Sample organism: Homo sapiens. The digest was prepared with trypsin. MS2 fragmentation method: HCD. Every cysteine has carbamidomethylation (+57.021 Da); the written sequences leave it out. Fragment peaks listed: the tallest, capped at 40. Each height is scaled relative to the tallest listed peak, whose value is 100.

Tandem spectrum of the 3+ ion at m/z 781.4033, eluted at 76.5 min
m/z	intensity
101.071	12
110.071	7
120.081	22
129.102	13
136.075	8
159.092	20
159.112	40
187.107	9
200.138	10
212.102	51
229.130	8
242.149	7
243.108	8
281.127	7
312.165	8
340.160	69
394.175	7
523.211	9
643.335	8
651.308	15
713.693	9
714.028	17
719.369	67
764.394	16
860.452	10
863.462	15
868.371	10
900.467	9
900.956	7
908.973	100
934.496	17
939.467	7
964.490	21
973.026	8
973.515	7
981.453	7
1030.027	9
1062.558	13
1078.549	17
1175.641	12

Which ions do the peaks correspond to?
394.175 -> y3 +CSK, 523.211 -> y4 +E, 651.308 -> y5 +K, 764.394 -> y6 +L, 863.462 -> y7 +V, 934.496 -> y8 +A, 1062.558 -> y9 +Q, 1175.641 -> y10 +L, 860.452 -> y15++, 908.973 -> y16++ +P, 1030.027 -> y18++ +NQ, 1078.549 -> y19++ +P, 719.369 -> y19+++, 187.107 -> b2 +SV, 129.102 -> y1-H2O, 900.467 -> y16-NH3++, 964.490 -> y17-NH3++, 159.112 -> a2, 212.102 -> int PN, 242.149 -> int LQ, 243.108 -> int NQ, 340.160 -> int PNQ, 101.071 -> imm(Q)

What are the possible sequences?
SVPNQPSTNEILQAVLKECSK
Reliability: almost certain